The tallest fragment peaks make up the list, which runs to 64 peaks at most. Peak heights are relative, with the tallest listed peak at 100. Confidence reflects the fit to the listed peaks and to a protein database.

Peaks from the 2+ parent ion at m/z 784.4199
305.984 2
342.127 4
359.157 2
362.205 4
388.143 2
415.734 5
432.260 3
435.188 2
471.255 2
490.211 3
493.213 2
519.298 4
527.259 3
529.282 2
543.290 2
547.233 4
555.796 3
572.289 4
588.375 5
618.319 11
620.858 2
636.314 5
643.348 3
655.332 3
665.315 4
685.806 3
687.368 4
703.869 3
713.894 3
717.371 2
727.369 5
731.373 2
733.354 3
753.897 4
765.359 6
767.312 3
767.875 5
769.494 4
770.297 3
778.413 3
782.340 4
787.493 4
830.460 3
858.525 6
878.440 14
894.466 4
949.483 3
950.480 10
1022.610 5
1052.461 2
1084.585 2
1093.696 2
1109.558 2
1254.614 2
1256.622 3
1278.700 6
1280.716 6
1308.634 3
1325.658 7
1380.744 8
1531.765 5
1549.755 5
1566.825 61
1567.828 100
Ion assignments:
- 362.205: y3
- 588.375: y5
- 787.493: y7
- 858.525: y8
- 1278.700: y11
- 547.233: b5
- 769.494: y7-H2O
- 1567.828: precursor
First choice: TSTQEYAAKIINTK (confidence 90%)
Modified residues: none; Monoisotopic mass: 1566.8253 Da; Share of listed intensity explained: 33%; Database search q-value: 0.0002; Residues the ladder does not order: T1-T3, Q4-E5, A8-K9, N12-K14

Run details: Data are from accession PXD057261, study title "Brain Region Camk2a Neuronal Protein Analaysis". The sample was taken from Mus musculus. Sample conditions: extract: BONCAT-labelled protein enrichment (DBCO beads). Cleaved with trypsin. The instrument used was timsTOF Pro.